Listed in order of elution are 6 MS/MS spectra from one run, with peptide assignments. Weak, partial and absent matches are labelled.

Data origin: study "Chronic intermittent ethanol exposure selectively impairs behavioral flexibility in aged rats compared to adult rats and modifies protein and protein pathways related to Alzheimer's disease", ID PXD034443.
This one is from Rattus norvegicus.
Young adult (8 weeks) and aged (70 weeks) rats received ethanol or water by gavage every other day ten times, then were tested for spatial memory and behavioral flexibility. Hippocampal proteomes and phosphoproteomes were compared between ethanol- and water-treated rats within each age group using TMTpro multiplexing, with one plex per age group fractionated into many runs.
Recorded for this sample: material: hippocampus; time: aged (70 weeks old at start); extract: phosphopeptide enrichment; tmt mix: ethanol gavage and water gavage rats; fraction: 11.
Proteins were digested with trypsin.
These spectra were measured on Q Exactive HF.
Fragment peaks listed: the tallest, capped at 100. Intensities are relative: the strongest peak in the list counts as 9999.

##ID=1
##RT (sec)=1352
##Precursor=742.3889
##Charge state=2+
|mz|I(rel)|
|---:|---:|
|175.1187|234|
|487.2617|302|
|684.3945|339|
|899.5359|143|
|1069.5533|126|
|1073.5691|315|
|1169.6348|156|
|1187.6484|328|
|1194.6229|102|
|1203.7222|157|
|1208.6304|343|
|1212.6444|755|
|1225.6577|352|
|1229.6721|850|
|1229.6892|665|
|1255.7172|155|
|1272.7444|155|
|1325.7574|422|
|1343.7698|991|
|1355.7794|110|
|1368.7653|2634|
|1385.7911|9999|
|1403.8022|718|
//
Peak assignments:
* 487.26 = y4
* 175.12 = y1
* 1203.72 = y7
* 1272.74 = y8-H3PO4
* 899.54 = b5-H3PO4
Proposed peptides:
- (ac)-AS(ph)QK(tmtpro)RPSQR, probability 90%

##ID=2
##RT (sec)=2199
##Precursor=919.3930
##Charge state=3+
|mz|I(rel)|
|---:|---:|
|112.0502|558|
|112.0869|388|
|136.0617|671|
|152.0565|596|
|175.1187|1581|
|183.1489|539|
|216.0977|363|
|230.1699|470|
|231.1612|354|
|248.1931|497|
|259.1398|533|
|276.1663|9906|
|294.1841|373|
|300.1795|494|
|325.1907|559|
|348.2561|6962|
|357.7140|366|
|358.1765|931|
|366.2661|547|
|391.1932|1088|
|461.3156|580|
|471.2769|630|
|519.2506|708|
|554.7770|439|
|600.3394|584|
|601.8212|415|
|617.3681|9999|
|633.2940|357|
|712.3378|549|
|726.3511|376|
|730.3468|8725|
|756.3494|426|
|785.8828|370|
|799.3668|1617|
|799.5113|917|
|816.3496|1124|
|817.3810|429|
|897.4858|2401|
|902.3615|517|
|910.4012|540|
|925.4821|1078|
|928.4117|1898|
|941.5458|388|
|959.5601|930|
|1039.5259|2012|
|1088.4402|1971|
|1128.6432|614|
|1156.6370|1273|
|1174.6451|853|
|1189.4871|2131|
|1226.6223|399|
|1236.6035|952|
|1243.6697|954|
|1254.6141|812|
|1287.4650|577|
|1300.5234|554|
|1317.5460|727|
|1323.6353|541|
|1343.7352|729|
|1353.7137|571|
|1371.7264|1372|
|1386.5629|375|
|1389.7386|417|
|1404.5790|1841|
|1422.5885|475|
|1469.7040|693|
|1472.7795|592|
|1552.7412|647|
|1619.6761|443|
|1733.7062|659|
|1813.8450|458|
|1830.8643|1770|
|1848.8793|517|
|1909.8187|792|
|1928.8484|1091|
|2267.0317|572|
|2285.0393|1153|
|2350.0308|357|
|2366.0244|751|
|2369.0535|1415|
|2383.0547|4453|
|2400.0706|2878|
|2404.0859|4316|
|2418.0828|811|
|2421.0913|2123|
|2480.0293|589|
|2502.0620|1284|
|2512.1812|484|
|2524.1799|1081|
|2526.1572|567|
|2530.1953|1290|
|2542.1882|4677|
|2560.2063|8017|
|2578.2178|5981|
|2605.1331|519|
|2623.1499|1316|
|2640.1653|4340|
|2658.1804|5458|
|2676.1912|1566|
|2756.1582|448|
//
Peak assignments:
* 617.37 = b3-H3PO4
* 276.17 = y2
* 730.35 = y6
* 897.49 = a5
* 1189.49 = y10-H3PO4
* 1039.53 = b6
* 1088.44 = y9-H3PO4
* 928.41 = y8-H3PO4
* 1404.58 = y12-H3PO4
* 799.37 = y7-H3PO4
* 175.12 = y1
* 1371.73 = b10-H3PO4
* 1156.64 = b8-H3PO4
* 1928.85 = b14-H3PO4
* 391.19 = y3
* 925.48 = b5
* 1243.67 = b9-H3PO4
* 1236.60 = b8-H2O
* 358.18 = b3 2+
* 1254.61 = b8
* 1317.55 = y11-H3PO4
* 519.25 = y4
* 1469.70 = b10
* 1733.71 = y15-H3PO4
* 1552.74 = b11-H2O
* 471.28 = b6-H3PO4 2+
* 1472.78 = b11-H3PO4
* 461.32 = b1
* 1287.47 = y10
* 712.34 = y6-H2O
* 1323.64 = b9-H2O
* 259.14 = y2-NH3
* 2756.16 = precursor
* 1619.68 = y14-H3PO4
* 554.78 = b7-H2O 2+
* 1226.62 = a8
* 112.09 = Imm-R-NH3
* 941.55 = b6-H3PO4
* 726.35 = b10-H2O 2+
* 785.88 = b11 2+
* 357.71 = b4-H3PO4 2+
* 216.10 = int(SQ)
* 633.29 = y5
* 231.16 = b1 2+
Proposed peptides:
- (tmtpro)-RSS(ph)PINSQSQTC(cam)ES(ph)PNQDTR, probability 80%
- (tmtpro)-RS(ph)SPINSQSQTC(cam)ES(ph)PNQDTR, probability 20%

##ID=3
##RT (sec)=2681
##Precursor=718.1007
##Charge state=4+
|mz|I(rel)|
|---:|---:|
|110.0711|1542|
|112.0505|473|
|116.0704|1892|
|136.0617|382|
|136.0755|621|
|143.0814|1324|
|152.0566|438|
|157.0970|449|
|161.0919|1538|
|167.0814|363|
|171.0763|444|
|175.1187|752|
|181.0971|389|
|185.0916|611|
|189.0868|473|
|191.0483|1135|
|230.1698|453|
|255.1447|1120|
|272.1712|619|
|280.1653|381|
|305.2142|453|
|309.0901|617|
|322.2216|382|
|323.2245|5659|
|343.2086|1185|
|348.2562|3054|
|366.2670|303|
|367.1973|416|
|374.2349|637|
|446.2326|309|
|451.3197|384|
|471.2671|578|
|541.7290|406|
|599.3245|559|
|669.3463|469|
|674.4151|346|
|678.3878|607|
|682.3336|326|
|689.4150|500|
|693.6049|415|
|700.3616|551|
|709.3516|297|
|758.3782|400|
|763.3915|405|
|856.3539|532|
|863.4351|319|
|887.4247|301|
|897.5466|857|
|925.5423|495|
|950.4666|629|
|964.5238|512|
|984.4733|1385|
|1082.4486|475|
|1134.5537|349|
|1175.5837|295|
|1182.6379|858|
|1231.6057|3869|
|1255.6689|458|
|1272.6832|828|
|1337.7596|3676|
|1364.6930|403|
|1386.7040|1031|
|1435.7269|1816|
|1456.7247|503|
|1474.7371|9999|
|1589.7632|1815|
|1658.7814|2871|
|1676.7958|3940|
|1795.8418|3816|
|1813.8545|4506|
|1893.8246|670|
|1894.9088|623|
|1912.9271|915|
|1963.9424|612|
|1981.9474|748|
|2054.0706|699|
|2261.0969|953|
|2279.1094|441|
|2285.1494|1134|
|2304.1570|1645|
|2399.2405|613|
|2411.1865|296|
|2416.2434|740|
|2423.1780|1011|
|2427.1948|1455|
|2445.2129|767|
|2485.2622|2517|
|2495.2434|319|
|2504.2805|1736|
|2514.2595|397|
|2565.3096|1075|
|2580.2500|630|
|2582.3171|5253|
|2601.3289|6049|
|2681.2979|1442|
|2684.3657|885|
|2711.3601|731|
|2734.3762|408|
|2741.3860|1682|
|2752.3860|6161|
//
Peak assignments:
* 1474.74 = y13
* 1813.85 = y16
* 1676.80 = y15
* 1231.61 = y11
* 1795.84 = y16-H2O
* 1658.78 = y15-H2O
* 1589.76 = y14
* 110.07 = Imm-H
* 343.21 = y3
* 255.14 = y2-NH3
* 1912.93 = y17
* 1182.64 = b9-H3PO4
* 175.12 = y1
* 1981.95 = y18-H2O
* 950.47 = y8
* 1894.91 = y17-H2O
* 136.08 = Imm-Y
* 272.17 = y2
* 471.27 = y4
* 599.32 = y5
* 1456.72 = y13-H2O
* 305.21 = intact tag
* 2279.11 = y21-H2O
* 693.60 = precursor-H3PO4 4+
* 1134.55 = y10
* 863.44 = y7
* 1175.58 = b8-H2O
Proposed peptides:
- (tmtpro)-S(ph)TPSLSVHSDSRPPSSTYQQAPR, probability 55%
- (tmtpro)-ST(ph)PSLSVHSDSRPPSSTYQQAPR, probability 35%
- (tmtpro)-STPS(ph)LSVHSDSRPPSSTYQQAPR, probability 5%

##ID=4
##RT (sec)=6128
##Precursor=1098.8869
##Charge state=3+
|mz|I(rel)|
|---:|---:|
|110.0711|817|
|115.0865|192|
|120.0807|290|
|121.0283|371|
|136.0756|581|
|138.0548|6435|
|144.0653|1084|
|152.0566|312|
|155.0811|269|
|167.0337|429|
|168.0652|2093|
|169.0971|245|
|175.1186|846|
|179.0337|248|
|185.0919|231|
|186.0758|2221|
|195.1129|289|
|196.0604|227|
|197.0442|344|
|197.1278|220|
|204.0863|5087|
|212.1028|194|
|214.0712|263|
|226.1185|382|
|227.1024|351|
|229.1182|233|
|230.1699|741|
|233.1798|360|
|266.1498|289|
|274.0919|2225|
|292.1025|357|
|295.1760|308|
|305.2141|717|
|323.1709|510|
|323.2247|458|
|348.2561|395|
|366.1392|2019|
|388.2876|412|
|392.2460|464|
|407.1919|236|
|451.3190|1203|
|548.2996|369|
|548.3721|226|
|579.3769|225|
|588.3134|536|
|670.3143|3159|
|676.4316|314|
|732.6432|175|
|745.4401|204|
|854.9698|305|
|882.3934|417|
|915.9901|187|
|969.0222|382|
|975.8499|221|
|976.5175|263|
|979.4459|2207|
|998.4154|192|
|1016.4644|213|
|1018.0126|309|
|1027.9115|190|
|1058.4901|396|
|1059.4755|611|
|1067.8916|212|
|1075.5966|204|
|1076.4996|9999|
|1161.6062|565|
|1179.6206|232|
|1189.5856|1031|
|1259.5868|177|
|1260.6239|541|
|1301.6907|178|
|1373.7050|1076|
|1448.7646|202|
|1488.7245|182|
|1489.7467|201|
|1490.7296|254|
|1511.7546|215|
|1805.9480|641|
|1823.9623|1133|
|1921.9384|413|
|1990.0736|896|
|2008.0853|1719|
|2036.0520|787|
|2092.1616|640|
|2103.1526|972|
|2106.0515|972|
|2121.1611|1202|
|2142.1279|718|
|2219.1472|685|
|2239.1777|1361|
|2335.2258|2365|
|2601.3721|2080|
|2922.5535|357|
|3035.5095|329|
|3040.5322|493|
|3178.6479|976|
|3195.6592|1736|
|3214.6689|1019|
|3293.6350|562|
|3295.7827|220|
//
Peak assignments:
* 1076.50 = y10
* 670.31 = y6
* 979.45 = y9
* 2008.09 = b14-H3PO4
* 2121.16 = b15-H3PO4
* 1823.96 = b12-H3PO4
* 1373.71 = y13
* 1189.59 = y11
* 2106.05 = b14
* 175.12 = y1
* 2036.05 = y16
* 305.21 = intact tag
* 2219.15 = b15
* 1059.48 = y10-NH3
* 136.08 = Imm-Y
* 1161.61 = b9-H3PO4
* 1260.62 = y12
* 392.25 = b1
* 882.39 = y8
* 1921.94 = b12
* 1058.49 = y10-H2O
* 969.02 = b13-H3PO4 2+
* 548.30 = b3-H3PO4
* 1018.01 = b13 2+
* 854.97 = b11-H3PO4 2+
* 407.19 = int(PPPD)
* 1488.72 = y14
* 1259.59 = b9
Proposed peptides:
- (tmtpro)-SSS(ph)TGNLLDK(tmtpro)DDLALPPPDYGTSSR, probability 40%
- (tmtpro)-SS(ph)STGNLLDK(tmtpro)DDLALPPPDYGTSSR, probability 40%
- (tmtpro)-SSST(ph)GNLLDK(tmtpro)DDLALPPPDYGTSSR, probability 15%

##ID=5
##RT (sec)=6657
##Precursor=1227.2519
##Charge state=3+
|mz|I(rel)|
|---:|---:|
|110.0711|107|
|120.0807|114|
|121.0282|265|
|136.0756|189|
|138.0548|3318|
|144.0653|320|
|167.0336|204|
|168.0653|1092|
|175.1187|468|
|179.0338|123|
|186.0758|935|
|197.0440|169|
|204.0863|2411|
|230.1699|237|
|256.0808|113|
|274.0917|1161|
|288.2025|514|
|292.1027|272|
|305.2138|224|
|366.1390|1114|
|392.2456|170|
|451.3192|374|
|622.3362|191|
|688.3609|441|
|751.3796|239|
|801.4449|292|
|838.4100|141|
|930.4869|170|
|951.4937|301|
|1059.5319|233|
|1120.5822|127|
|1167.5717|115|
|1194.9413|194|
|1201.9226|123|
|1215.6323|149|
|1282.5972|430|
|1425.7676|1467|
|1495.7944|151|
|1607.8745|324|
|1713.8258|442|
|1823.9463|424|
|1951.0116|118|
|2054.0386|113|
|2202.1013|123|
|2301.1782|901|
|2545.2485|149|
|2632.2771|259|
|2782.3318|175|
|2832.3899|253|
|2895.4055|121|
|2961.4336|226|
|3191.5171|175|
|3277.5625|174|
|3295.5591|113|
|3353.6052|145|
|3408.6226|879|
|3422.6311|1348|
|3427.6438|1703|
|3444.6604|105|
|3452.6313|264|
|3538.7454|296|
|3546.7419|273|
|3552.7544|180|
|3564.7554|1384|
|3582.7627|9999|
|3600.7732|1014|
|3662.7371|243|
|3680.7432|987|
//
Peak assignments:
* 1425.77 = y12
* 288.20 = y2
* 175.12 = y1
* 688.36 = y6
* 1282.60 = b9
* 1823.95 = y16-H3PO4
* 1607.87 = y14-H3PO4
* 951.49 = b6
* 801.44 = y7
* 751.38 = b4
* 1059.53 = y9
* 305.21 = intact tag
* 622.34 = b3
* 392.25 = b1
* 930.49 = y8
* 1215.63 = y10
* 838.41 = b5
* 1167.57 = b8
* 120.08 = Imm-F
* 2054.04 = y18-H3PO4
Proposed peptides:
- (tmtpro)-STEESLSEDVFTESELS(ph)PIREELPSSELR, probability 90%
- (tmtpro)-STEESLSEDVFTES(ph)ELSPIREELPSSELR, probability 10%

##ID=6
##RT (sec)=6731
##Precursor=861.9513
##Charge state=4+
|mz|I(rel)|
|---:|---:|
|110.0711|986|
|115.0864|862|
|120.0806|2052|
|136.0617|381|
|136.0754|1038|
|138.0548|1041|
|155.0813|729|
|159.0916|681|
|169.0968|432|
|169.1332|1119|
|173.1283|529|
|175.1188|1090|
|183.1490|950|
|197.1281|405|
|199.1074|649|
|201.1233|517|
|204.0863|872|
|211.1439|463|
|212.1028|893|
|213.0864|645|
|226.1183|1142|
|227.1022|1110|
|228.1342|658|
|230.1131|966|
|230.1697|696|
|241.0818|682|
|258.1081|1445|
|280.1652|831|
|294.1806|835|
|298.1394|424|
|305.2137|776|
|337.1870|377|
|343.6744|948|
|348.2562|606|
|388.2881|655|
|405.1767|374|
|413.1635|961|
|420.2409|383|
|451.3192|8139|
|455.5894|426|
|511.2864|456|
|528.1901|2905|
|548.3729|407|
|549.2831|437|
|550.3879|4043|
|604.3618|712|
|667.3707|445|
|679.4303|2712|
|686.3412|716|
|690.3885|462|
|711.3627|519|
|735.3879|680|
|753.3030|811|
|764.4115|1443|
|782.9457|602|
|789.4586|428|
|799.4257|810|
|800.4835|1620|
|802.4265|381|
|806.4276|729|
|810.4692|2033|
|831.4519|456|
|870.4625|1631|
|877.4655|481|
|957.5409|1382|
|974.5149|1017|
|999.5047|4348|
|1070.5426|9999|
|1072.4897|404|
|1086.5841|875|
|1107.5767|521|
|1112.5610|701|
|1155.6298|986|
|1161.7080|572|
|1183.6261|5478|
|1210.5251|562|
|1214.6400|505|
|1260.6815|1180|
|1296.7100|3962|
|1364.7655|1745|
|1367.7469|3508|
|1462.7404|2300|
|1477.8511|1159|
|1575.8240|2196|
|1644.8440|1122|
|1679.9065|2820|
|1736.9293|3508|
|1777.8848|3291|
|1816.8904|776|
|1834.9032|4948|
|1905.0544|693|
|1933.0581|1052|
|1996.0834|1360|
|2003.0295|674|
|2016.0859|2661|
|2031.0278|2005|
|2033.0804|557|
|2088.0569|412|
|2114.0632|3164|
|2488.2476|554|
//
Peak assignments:
* 451.32 = y1
* 1834.90 = b11
* 550.39 = y2
* 1736.93 = b11-H3PO4
* 1777.88 = b10
* 2114.06 = b14-H2O
* 1679.91 = b10-H3PO4
* 679.43 = y3
* 1462.74 = b7
* 1575.82 = b8
* 120.08 = Imm-F
* 810.47 = y4
* 2031.03 = b13
* 1364.77 = b7-H3PO4
* 957.54 = y5
* 1260.68 = b5
* 1477.85 = b8-H3PO4
* 1644.84 = b9-H2O
* 1933.06 = b13-H3PO4
* 1086.58 = y6
* 305.21 = intact tag
* 1816.89 = b11-H2O
* 2003.03 = a13
* 782.95 = b9-H3PO4 2+
* 2488.25 = b17
* 1214.64 = y7
* 405.18 = int(QEF)
Proposed peptides:
- (tmtpro)-QK(tmtpro)S(ph)LDSDLSDGPVTVQEFMEVK(tmtpro), probability 85%
- (tmtpro)-QK(tmtpro)SLDS(ph)DLSDGPVTVQEFMEVK(tmtpro), probability 10%